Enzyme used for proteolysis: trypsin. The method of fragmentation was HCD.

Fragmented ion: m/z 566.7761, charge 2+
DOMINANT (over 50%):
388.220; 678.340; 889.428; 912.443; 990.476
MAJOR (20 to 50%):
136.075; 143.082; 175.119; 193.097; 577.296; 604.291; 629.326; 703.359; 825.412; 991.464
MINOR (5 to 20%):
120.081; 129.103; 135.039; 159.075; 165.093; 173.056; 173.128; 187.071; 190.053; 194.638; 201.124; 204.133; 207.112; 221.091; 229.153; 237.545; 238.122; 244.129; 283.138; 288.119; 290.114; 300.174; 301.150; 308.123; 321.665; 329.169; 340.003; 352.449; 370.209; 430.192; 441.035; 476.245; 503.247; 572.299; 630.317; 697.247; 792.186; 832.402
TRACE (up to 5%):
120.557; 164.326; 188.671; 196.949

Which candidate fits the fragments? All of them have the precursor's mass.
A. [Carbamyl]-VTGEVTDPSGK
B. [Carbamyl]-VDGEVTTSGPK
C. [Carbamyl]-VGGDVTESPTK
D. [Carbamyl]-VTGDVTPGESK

A, i.e. [Carbamyl]-VTGEVTDPSGK. b and y ions with a match: 13 for A, 3 for B, 2 for C and 6 for D.

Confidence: 0.99
Fragment assignments:
  129.103 y1-H2O
  143.082 b1
  204.133 y2
  244.129 b2
  283.138 b3-H2O
  288.119 int. TGE
  301.150 b3
  370.209 y4-H2O
  388.220 y4
  430.192 b4
  503.247 y5
  604.291 y6
  630.317 b6
  703.359 y7
  832.402 y8
  889.428 y9
  990.476 y10